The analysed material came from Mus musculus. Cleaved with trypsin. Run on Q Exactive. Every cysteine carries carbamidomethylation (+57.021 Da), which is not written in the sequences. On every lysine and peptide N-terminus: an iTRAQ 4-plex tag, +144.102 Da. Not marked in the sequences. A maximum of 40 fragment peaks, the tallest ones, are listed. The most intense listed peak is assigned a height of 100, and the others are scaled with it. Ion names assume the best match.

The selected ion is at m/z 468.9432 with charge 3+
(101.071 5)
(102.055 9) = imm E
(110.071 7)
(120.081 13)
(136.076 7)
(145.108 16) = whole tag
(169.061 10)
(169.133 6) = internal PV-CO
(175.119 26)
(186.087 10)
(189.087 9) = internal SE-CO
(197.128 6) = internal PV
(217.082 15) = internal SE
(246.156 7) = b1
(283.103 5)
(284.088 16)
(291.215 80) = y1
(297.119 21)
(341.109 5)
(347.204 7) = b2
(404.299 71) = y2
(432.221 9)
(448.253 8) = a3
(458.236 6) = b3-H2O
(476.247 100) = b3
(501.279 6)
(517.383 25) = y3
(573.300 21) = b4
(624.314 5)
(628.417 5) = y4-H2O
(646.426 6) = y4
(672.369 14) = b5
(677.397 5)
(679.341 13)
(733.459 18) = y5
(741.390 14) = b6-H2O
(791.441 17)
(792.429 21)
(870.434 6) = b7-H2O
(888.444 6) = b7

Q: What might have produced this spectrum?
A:
1. TTEPVSELLK (very high)

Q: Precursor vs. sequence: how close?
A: Error in ppm: -2.7 (calculated m/z 468.9445).

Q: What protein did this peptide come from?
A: Cathepsin D (Ctsd, P18242), residues 63 to 72.

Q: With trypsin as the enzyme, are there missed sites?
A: None were missed.

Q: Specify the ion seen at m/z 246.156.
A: The peak at m/z 246.156 comes from b1, that is, the first residue (T), charge 1+.